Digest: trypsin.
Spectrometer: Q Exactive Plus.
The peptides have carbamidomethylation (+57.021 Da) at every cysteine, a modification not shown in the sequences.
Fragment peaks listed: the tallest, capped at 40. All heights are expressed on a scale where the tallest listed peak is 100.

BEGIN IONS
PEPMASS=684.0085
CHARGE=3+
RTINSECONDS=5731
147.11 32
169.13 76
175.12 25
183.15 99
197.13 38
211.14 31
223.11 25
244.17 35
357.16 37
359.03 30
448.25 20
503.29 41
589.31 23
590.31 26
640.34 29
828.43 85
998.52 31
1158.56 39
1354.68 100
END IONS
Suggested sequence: LPPVCEPVCGLSTHTIGGR, 0.90
Backbone bonds with an ion: 8 of 18 | Neutral mass: 2049.004 Da
Annotation:
175.12 → y(1)
503.29 → y(5)
640.34 → y(6)
828.43 → y(8)
998.52 → y(10)
1158.56 → y(11)
1354.68 → y(13)
211.14 → b(2)
183.15 → a(2)
169.13 → int(PV-CO)
197.13 → int(PV)
357.16 → int(PVC)